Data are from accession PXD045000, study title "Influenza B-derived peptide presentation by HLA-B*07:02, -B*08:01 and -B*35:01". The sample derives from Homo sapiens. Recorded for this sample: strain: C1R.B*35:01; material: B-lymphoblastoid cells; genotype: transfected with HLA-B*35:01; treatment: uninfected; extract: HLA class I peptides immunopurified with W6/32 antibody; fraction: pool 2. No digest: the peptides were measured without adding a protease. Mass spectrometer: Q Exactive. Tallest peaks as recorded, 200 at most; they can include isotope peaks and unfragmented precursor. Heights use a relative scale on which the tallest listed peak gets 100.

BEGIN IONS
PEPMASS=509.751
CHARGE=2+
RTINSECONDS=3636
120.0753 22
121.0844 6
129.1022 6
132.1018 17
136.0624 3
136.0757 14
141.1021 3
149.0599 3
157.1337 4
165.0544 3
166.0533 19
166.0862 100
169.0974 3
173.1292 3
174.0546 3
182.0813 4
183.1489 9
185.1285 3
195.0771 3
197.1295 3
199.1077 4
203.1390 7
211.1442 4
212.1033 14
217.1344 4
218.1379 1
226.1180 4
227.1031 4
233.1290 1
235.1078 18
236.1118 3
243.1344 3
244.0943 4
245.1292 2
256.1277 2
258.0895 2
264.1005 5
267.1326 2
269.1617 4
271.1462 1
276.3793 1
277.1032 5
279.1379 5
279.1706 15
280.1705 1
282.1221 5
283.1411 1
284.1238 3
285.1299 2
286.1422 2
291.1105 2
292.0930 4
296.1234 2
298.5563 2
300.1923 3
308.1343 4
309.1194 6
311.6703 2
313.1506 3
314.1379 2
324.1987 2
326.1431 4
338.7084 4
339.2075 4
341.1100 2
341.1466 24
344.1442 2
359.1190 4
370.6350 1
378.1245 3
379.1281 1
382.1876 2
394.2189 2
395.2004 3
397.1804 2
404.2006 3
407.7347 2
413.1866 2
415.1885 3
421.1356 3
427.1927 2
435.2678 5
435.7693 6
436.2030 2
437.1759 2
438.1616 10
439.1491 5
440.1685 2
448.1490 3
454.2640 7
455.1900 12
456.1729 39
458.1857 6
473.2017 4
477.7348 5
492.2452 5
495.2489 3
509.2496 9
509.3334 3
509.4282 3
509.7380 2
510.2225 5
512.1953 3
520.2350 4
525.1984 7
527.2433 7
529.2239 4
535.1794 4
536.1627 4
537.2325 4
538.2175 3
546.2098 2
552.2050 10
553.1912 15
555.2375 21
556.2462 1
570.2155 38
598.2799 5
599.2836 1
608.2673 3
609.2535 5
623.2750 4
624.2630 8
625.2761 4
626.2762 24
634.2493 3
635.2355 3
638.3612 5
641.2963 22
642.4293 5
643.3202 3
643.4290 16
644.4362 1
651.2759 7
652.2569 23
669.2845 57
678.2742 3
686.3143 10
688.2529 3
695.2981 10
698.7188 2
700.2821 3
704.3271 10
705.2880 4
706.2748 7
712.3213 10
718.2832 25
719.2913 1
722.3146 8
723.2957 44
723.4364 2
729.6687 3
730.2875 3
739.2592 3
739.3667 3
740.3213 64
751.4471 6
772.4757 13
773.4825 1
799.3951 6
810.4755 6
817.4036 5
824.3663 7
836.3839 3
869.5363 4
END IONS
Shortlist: {"NPNEDVAIF": "99%"}
PTMs: none
Chemical formula: C45H67N11O16
Matched intensity: 49%
Cleavages seen: 7 of 8
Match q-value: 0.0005
Order not fixed by the main ion series: N1-P2
Peak labels: 166.09 is y_1; 740.32 is b_7; 669.28 is b_6; 723.30 is b_7-17; 456.17 is int(PNED); 570.22 is b_5; 341.15 is int(PNE); 626.28 is int(PNEDVA); 652.26 is b_6-17; 555.24 is int(PNEDV); 279.17 is y_2; 553.19 is b_5-17; 212.10 is b_2; 455.19 is b_4; 712.32 is a_7; 552.21 is b_5-18; 438.16 is b_4-17; 722.31 is b_7-18; 651.28 is b_6-18; 309.12 is b_3-17; 458.19 is int(NEDV); 359.12 is int(NED); 326.14 is b_3; 157.13 is int(AI-28); 308.13 is b_3-18; 244.09 is int(NE); 185.13 is int(AI); 836.38 is b_8-17; 195.08 is b_2-17; 437.18 is b_4-18; 341.11 is int(NED-18); 427.19 is a_4; 344.14 is int(EDV); 286.14 is int(DVA); 556.25 is int(PNEDV) 13C